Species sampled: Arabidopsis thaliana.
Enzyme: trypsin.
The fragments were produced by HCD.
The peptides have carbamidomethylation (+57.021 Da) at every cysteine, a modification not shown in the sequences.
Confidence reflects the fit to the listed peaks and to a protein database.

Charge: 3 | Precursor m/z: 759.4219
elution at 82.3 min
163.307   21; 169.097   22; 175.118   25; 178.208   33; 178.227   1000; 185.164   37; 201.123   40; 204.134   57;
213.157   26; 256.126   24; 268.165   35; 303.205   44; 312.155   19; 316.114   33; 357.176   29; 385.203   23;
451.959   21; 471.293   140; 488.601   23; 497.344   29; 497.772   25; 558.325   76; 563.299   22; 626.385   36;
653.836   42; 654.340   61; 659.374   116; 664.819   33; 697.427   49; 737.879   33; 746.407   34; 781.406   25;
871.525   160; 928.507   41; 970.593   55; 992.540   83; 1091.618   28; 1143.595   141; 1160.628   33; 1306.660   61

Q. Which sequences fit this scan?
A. KLAALEASGSTNYVLVTSPAVGK (prob. 99%)

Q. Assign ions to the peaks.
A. 871.53 y9, 1143.60 b12, 471.29 y5, 659.37 y7, 558.33 y6, 654.34 b13^2+i, 1306.66 b13, 204.13 y2, 970.59 y10, 697.43 b7, 303.21 y3, 653.84 b13^2, 928.51 b10, 626.39 b6, 268.17 int(PAV), 357.18 int(TSPA), 497.34 b5, 781.41 y16-18^2, 563.30 b12-18^2

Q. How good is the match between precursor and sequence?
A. Error +0.7 ppm vs. calculated m/z 759.4214.

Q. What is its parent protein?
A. AT3g56130/F18O21_90 (BLP3, Q93W03), residues 181 to 203 (shared; other genes: 1).

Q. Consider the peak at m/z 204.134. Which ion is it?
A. Identity of m/z 204.134: y2 - the last 2 residues (GK), charge 1+.

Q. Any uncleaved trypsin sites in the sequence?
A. 1 missed, following K1.